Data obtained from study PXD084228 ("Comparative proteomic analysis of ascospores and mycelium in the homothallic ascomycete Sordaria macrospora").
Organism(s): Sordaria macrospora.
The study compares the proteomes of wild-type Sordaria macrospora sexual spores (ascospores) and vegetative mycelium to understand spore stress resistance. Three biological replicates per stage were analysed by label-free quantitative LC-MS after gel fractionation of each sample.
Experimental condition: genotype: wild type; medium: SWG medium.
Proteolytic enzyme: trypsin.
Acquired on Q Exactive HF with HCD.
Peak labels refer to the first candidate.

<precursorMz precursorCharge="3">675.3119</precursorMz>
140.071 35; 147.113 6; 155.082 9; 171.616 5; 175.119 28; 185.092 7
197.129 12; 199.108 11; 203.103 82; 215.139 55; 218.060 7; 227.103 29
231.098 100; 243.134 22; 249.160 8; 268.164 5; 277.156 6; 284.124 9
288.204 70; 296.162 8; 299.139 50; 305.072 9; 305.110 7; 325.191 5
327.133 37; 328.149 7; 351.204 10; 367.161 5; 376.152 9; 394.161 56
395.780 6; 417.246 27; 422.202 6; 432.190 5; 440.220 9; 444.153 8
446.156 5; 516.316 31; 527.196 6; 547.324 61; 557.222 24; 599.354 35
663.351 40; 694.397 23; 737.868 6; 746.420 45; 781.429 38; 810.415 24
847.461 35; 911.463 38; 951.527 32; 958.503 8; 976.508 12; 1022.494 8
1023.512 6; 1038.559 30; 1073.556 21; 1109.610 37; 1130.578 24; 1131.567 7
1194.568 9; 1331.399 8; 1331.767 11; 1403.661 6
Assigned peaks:
175.119  y(1) +R
288.204  y(2) +I
417.246  y(3) +E
516.316  y(4) +V
663.351  y(5) +M[+15.9949]
810.415  y(6) +F
911.463  y(7) +T
1194.568  y(10) +GPE
231.098  b(2) +TE
394.161  b(3) +Y
557.222  b(4) +Y
599.354  y(5)-CH4SO
746.420  y(6)-CH4SO
976.508  y(8)-CH4SO
1022.494  y(8)-H2O
1073.556  y(9)-CH4SO
1130.578  y(10)-CH4SO
376.152  b(3)-H2O
203.103  a(2)
284.124  int. GPE
328.149  int. PET
440.220  int. YYI
444.153  int. C[+57.0215]GPE
Best candidate: TEYYIC[+57.0215]GPETFM[+15.9949]VEIR [secure]
Molecular formula: C90H134N20O29S2
From protein: nitric oxide dioxygenase (SMACR_05696, A0A8S8ZP45)
Residues: 378-393
Organism: Sordaria macrospora
Neutral mass: 2022.914 Da
Residues whose order the peaks leave open: T1-E2, I5-C6, G7-E9